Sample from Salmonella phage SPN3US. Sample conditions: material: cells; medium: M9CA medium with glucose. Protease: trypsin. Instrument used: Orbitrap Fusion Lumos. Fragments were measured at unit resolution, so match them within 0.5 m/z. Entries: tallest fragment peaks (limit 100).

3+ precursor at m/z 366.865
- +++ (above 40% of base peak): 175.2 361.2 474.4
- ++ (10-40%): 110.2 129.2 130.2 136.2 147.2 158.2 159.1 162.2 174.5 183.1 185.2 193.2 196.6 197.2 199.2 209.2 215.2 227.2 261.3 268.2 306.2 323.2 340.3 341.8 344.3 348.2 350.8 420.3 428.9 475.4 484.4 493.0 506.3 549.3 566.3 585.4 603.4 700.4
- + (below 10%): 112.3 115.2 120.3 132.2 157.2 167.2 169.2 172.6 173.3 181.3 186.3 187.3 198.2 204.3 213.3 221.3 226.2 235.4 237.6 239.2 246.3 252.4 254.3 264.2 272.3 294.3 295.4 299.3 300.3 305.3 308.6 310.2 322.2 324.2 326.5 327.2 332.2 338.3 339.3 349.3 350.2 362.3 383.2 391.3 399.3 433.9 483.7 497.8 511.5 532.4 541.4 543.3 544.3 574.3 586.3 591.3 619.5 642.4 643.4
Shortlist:
- NQRPELWR (99%)
Matched intensity: 29% | Cleavages seen: 7 of 7 | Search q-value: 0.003 | Observed mass: 1097.573 Da | Residues the ladder does not order: none
Fragment matches: 361.2 -> y2; 175.2 -> y1; 474.4 -> y3; 428.9 -> y6++; 700.4 -> y5; 350.8 -> y5++; 493.0 -> y7++; 159.1 -> imm W; 603.4 -> y4; 475.4 -> y3 M+1; 158.2 -> y1-NH3; 362.3 -> y2 M+1; 226.2 -> b2-NH3; 157.2 -> y1-H2O; 399.3 -> b3